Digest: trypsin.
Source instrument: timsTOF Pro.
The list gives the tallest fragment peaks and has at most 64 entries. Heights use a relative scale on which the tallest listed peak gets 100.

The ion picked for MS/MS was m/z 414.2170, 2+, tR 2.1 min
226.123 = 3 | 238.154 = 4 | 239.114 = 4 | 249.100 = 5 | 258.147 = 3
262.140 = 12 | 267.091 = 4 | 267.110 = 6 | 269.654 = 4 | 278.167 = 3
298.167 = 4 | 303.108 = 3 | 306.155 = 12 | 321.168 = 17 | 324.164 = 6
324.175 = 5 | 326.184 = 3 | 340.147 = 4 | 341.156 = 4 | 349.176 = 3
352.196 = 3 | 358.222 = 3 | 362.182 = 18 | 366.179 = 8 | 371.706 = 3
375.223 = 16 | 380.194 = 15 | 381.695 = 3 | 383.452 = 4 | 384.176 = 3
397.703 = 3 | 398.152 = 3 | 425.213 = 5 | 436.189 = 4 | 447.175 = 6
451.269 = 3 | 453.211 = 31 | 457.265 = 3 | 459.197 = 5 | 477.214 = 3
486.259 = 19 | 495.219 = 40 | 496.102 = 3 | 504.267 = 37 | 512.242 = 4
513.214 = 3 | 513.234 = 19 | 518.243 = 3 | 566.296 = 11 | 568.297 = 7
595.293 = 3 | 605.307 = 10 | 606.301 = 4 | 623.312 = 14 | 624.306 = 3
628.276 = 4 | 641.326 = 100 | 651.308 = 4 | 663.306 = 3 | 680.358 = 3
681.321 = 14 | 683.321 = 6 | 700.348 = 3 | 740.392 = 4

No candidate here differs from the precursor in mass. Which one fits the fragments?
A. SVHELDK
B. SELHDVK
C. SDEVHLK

SVHELDK, labeled A.

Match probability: 0.99
Annotated peaks:
- y5, 641.326
- int. HELD, 495.219
- y4, 504.267
- b4, 453.211
- y4-H2O, 486.259
- y6-NH3²⁺, 362.182
- y5²⁺, 321.168
- y3, 375.223
- int. HEL, 380.194
- y5-H2O, 623.312
- b6, 681.321
- b3-H2O, 306.155
- y2, 262.140
- b5, 566.296
- int. VHE, 366.179
- b3, 324.164
- int. HE, 267.110
- a4, 425.213
- int. HE-H2O, 249.100
- y6, 740.392
- int. HE-CO, 239.114
- b6-H2O, 663.306
- y5-NH3, 624.306